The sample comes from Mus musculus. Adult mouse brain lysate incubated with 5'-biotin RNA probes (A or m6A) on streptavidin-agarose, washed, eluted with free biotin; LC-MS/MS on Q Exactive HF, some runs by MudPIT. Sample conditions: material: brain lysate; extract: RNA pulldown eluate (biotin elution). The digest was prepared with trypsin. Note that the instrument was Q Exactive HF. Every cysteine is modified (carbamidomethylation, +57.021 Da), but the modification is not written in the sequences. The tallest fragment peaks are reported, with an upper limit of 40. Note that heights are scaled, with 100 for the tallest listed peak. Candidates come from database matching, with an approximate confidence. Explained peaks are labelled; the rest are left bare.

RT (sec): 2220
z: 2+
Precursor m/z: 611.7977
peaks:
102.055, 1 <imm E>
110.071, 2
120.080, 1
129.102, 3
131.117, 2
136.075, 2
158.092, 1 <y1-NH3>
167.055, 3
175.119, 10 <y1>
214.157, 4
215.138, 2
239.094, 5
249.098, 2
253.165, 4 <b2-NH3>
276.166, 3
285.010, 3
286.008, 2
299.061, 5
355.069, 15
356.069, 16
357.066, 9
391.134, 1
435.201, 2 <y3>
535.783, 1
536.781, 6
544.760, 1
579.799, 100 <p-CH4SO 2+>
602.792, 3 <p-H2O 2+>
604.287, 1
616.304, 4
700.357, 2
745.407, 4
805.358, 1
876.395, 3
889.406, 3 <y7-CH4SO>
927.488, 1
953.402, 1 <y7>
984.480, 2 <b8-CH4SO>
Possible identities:
1. LRLEM[Oxidation]EMER: 85%
2. something else: 15%
PTMs: oxidation on M5
Chemical formula: C49H87N15O17S2
Precursor mass error: -3.0 ppm
Protein match: Unconventional myosin-XVIIIa (Myo18a, Q9JMH9)
Taxon: Mus musculus